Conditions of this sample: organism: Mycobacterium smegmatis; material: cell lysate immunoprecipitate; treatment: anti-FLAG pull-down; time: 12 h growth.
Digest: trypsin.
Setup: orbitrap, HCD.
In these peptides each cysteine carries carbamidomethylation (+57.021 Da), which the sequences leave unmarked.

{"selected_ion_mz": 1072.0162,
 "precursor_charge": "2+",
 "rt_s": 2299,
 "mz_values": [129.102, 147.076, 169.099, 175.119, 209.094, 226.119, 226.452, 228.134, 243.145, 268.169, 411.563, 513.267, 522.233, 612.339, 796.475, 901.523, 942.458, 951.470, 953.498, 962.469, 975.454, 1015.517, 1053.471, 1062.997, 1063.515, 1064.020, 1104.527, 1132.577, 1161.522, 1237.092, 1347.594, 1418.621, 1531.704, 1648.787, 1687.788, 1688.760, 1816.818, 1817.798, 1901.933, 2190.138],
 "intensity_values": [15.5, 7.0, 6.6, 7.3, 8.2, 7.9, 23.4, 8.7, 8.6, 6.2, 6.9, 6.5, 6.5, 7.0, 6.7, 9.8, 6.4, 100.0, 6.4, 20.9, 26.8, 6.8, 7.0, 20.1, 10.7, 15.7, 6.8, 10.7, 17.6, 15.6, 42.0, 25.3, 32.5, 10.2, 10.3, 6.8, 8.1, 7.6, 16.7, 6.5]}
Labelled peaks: y1 at 175.119, b2 at 228.134, b5 at 513.267, y4 at 522.233, b6 at 612.339, y8 at 975.454, precursor-NH3²⁺ at 1063.515, precursor-NH3²⁺ isotope at 1064.020, y10 at 1161.522, y12 at 1347.594, y13 at 1418.621, y14 at 1531.704, y16 at 1687.788
Best match: QVVEGVLAGEGEPEQVMTDR
Match probability: 98%
Chemical formula: C89H147N25O34S | Theoretical neutral mass: 2142.0263 Da | Error: -3.9 ppm